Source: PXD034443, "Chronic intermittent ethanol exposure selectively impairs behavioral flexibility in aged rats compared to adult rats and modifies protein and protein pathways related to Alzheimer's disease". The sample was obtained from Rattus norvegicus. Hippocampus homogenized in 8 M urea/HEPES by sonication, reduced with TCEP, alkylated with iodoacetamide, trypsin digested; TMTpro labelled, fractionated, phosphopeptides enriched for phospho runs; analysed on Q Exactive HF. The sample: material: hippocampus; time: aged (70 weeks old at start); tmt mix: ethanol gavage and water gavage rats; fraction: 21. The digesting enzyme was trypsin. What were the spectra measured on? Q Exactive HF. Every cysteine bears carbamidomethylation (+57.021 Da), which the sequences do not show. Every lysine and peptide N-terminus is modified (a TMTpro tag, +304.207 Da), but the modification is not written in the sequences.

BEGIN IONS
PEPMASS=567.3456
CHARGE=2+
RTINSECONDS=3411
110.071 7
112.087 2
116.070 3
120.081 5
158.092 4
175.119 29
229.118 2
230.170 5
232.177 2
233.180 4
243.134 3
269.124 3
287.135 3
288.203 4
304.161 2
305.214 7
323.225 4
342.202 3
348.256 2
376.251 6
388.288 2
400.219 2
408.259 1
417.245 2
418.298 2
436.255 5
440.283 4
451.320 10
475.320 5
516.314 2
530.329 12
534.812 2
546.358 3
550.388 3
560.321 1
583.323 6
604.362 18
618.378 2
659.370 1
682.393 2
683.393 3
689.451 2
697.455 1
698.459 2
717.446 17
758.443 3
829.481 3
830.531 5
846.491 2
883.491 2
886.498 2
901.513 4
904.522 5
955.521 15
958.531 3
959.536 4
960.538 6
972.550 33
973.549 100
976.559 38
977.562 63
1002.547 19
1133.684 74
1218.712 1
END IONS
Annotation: 175.119: y1 +R, 304.161: y2 +E, 417.245: y3 +L, 530.329: y4 +L, 659.370: y5 +E, 758.443: y6 +V, 376.251: b1 +A, 475.320: b2 +V, 604.362: b3 +E, 717.446: b4 +L, 830.531: b5 +L, 158.092: y1-NH3, 287.135: y2-NH3, 400.219: y3-NH3, 348.256: a1, 689.451: a4, 1133.684: precursor, 112.087: imm. R-NH3, 305.214: whole tag
Proposed peptide: AVELLER
Chance of being right: 50%
Alternatives: AVEILER (50%)